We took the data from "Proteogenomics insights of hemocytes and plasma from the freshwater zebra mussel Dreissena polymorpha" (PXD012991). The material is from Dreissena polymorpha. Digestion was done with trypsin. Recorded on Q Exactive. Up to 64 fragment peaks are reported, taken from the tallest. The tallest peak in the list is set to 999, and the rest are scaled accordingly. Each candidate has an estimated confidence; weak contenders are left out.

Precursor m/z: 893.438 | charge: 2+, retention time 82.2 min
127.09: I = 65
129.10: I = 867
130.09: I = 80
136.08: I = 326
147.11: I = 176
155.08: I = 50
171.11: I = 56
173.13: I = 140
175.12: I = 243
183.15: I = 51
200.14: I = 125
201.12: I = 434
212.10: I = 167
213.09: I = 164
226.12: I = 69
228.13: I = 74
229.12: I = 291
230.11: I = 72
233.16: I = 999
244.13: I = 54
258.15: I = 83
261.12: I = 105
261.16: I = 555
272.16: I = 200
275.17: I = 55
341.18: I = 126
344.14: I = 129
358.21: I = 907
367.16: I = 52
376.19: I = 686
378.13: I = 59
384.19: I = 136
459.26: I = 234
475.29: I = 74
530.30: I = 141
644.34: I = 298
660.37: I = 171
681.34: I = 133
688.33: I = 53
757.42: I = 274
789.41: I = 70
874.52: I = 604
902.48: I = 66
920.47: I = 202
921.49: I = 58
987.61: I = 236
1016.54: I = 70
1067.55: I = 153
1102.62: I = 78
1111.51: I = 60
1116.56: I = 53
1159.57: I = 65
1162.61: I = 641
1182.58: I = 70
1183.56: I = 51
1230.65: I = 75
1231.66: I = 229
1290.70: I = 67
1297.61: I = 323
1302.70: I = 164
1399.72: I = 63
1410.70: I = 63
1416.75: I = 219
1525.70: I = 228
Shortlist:
1. FLDLDDFYLNATPNK | 99%
Modifications: none
Theoretical neutral mass: 1784.8621 Da
Explained intensity: 64%
Cleavages seen: 13 of 14
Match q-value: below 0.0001
Stretches of unproven order: F1-L2
Fragment matches:
y1: 147.11
y3: 358.21
y4: 459.26
y5: 530.30
y6: 644.34
y7: 757.42
y8: 920.47
y9: 1067.55
y10: 1182.58
y11: 1297.61
y12: 1410.70
b2: 261.16
b3: 376.19
b13: 1525.70
y1-H2O: 129.10
y1-NH3: 130.09
y2-NH3: 244.13
y3-NH3: 341.18
y8-H2O: 902.48
a2: 233.16
int. LN-CO: 200.14
int. LD-CO: 201.12
int. PN: 212.10
int. LN: 228.13
int. LD: 229.12
int. DLD: 344.14
int. DDF: 378.13
int. NATP: 384.19
Y immonium: 136.08